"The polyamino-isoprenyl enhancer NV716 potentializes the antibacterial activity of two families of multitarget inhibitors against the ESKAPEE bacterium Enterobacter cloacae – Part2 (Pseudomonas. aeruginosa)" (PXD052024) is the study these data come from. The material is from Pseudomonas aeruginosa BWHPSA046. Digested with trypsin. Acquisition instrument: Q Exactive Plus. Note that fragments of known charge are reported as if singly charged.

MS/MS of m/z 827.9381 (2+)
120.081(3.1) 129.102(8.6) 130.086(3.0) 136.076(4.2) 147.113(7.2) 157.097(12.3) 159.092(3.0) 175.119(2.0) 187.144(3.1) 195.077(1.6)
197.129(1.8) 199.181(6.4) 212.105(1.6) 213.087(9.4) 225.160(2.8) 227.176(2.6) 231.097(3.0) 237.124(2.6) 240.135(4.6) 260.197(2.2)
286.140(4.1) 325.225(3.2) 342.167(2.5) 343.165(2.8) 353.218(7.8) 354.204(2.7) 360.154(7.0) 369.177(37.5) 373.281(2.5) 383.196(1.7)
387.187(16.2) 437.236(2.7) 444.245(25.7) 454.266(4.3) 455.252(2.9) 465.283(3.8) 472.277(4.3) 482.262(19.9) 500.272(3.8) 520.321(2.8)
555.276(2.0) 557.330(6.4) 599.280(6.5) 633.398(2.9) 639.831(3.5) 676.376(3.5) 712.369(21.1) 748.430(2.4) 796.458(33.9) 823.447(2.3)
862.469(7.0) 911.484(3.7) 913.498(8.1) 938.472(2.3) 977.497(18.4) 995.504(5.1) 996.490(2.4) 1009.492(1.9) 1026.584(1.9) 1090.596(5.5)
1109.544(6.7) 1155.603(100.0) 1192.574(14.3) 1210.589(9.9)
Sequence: GVETIPFDPAALPAEK - near certain
Molecular formula: C76H119N17O24
Monoisotopic mass: 1653.8614 Da
Intensity explained: 64%
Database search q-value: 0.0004
Organism: Pseudomonas aeruginosa
Precursor neutral mass: 1653.862 Da
Residues whose order the peaks leave open: G1-V2, P6-F7, P9-A11, P13-E15
Interpreted peaks:
120.081,immonium F
129.102,a_2
130.086,y_1-NH3
147.113,y_1
157.097,b_2
213.087,internal DP
231.097,internal ET
240.135,internal PAA
286.140,b_3
353.218,internal PAAL
360.154,internal PFD
369.177,b_4-H2O
387.187,b_4
444.245,y_4
472.277,a_5
482.262,b_5-H2O
500.272,b_5
557.330,y_5
599.280,internal PFDPAA
796.458,y_8
911.484,y_9
1009.492,b_10-H2O
1155.603,y_11